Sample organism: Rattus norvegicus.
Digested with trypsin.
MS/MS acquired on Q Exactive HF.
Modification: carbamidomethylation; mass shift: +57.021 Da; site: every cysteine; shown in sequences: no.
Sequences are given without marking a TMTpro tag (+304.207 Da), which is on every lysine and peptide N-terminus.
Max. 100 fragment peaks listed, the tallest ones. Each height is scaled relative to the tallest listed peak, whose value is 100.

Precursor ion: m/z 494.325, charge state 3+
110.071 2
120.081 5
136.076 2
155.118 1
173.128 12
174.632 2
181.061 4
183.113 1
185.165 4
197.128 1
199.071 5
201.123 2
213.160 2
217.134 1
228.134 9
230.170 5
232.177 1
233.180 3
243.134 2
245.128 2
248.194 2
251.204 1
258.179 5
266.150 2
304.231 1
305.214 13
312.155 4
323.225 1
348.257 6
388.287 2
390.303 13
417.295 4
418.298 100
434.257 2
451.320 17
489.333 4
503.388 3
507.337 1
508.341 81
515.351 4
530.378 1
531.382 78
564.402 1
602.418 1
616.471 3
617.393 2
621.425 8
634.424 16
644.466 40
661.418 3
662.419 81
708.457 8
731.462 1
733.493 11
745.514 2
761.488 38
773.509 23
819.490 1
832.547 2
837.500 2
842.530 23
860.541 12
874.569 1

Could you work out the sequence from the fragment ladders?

With m/z 494.325 and charge 3+, the precursor has a neutral mass of 1479.953 Da.

Reading from the C-terminal end, the y series starts at water plus a proton (19.018):
y1 451.320: +432.302 = K(+304.21)
y2 508.341: +57.021 = G
y3 621.425: +113.084 = L/I
y4 708.457: +87.032 = S
y5 837.500: +129.043 = E
MH+ exceeds the last y ion by 643.46, corresponding to an open gap

The b ions, taken from the N-terminus, build up from a proton (1.007):
b1 418.298: +417.291 = L/I with the terminal +304.21
b2 531.382: +113.084 = L/I
b3 644.466: +113.084 = L/I
b4 773.509: +129.043 = E
b5 860.541: +87.032 = S
From the end of the b ladder to the whole peptide (MH+, less water): 602.41 = an open gap

Matched peptide: LLIESLGK. Calculated mass: 1479.952 Da. Caveat: nothing in these steps tells L from I.

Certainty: 99%
Fragment ions:
ion	m/z
y1	451.320
y2	508.341
y3	621.425
y4	708.457
y5	837.500
b1	418.298
b2	531.382
b3	644.466
b4	773.509
b5	860.541
y5-H2O	819.490
b5-H2O	842.530
a1	390.303
a2	503.388
a3	616.471
a4	745.514
a5	832.547
int(SL-CO)	173.128
int(SL-H2O)	183.113
int(SL)	201.123
int(IE)	243.134
intact tag	305.214